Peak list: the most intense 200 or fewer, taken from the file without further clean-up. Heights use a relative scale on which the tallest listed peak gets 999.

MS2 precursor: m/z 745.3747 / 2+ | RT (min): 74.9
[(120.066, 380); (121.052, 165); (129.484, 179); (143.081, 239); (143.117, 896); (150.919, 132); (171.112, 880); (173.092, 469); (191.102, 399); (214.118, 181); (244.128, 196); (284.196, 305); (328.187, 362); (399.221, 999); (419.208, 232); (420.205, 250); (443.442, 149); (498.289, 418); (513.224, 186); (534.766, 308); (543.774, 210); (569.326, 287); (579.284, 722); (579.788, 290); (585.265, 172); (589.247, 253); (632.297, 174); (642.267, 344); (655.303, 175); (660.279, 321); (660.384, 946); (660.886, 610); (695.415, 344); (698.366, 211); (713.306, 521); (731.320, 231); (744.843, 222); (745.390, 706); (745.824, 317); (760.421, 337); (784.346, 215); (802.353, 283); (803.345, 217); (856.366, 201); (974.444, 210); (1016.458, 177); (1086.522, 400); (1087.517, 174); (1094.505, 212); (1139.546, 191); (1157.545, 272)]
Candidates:
1) AVLDVAETGTEAAAAT	99%
Mods: none | Calculated mass: 1488.7308 Da | Error: +2.7 ppm | Intensity explained: 42% | Bond coverage: 9 of 15 | Measured neutral mass: 1488.735 Da | Order not shown by the fragments: A1-V2, T8-E11
Annotation: 120.07: y(1), 191.10: y(2), 171.11: b(2), 284.20: b(3), 399.22: b(4), 498.29: b(5), 569.33: b(6), 698.37: b(7), 1086.52: b(11), 173.09: y(2)-H2O, 244.13: y(3)-H2O, 974.44: y(11)-H2O, 1139.55: b(12)-H2O, 143.12: a(2), 143.08: int. AA, 214.12: int. AAA, 328.19: int. VLD, 1087.52: b(11) iso1

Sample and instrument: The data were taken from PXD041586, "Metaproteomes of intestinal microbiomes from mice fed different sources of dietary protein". Recorded for this sample: strain: C57BL/6J; material: feces; treatment: 20% casein protein diet. Proteolytic enzyme: trypsin. Which instrument and fragmentation? Q Exactive HF and HCD.